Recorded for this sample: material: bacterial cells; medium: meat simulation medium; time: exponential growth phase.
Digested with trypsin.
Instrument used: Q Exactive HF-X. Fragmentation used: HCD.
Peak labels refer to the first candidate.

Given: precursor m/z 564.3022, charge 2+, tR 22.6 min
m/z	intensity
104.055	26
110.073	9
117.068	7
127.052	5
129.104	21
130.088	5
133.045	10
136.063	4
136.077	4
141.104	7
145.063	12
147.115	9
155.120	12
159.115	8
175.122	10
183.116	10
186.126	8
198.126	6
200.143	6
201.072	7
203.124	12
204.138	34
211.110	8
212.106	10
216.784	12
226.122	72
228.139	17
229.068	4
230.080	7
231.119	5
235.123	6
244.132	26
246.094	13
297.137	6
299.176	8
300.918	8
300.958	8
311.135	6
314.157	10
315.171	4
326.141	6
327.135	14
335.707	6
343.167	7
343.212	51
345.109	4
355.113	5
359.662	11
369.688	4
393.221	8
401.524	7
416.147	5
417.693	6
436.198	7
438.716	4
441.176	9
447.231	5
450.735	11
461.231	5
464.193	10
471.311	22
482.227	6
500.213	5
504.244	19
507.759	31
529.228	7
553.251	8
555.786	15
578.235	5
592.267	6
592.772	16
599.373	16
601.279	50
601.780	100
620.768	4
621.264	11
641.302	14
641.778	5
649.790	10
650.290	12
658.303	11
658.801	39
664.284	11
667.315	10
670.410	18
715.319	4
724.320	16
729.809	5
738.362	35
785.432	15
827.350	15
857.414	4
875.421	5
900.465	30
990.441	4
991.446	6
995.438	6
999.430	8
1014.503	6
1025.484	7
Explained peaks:
175.122 → y1
343.212 → y3
471.311 → y4
599.373 → y5
670.410 → y6
335.707 → y6^2+
785.432 → y7
393.221 → y7^2+
900.465 → y8
450.735 → y8^2+
1014.503 → y9
507.759 → y9^2+
228.139 → b2
343.167 → b3
529.228 → b5
211.110 → b2-17
326.141 → b3-17
200.143 → a2
315.171 → a3
555.786 → prec-17^2+
345.109 → internal NDD
416.147 → internal NDDA
Shortlist:
- LNDDAQKPAR	confident, 99%
Bond coverage: 8 of 9; Protein match: Arginine--tRNA ligase (argS, A0AAW9K761); Residues: 528-537; Precursor neutral mass: 1126.590 Da; Residues whose order the peaks leave open: P8-A9